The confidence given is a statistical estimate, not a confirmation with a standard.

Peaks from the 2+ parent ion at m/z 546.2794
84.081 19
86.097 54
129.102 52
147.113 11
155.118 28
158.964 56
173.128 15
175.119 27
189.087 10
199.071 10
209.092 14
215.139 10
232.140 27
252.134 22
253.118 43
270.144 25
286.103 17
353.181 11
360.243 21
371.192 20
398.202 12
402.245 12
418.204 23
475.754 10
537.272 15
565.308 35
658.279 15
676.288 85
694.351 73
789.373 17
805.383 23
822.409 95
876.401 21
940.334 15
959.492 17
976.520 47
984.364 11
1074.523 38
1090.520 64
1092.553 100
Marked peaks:
m/z 175.119: y1
m/z 402.245: y3
m/z 565.308: y4
m/z 694.351: y5
m/z 822.409: y6
m/z 475.754: y7++
m/z 270.144: b2
m/z 398.202: b3
m/z 805.383: y6-NH3
m/z 252.134: b2-H2O
m/z 253.118: b2-NH3
m/z 537.272: prec-H2O++
m/z 84.081: imm. K-NH3
m/z 86.097: imm. L/I
Peptide candidates:
- [Delta:H(2)C(2)]-DKQEYINR, probable
PTMs: an acetaldehyde adduct on the N-terminus
Calculated mass: 1090.5407 Da
Mass error: +3.2 ppm
Share of listed intensity explained: 38%
Bonds covered: 6 of 7
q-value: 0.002
Protein: Putative membrane protein (NCAV_0243, A0A2K5AP76)
Taxon: Candidatus Nitrosocaldus
Order not shown by the fragments: I6-N7

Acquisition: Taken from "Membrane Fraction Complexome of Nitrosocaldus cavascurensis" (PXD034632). Organism: Candidatus Nitrosocaldus cavascurensis. The study investigates the subunit composition of the archaeal ammonia monooxygenase (AMO) complex using blue-native PAGE complexome profiling of membrane protein complexes. This dataset covers the thermophilic ammonia-oxidizing archaeon Nitrosocaldus cavascurensis, grown as a bioreactor batch culture; selected gel bands from one membrane preparation were analysed by mass spectrometry. Sample conditions: material: cell membrane fraction; medium: freshwater medium with 1 mM ammonium chloride and 1 mM pyruvate; setting: bioreactor batch culture at 68 °C, pH 7.0; extract: n-dodecyl-beta-D-maltoside solubilized membrane proteins, blue-native PAGE gel bands. Enzyme used for proteolysis: trypsin. Instrument for these spectra: Q Exactive HF. Note that fragments of known charge are reported as if singly charged.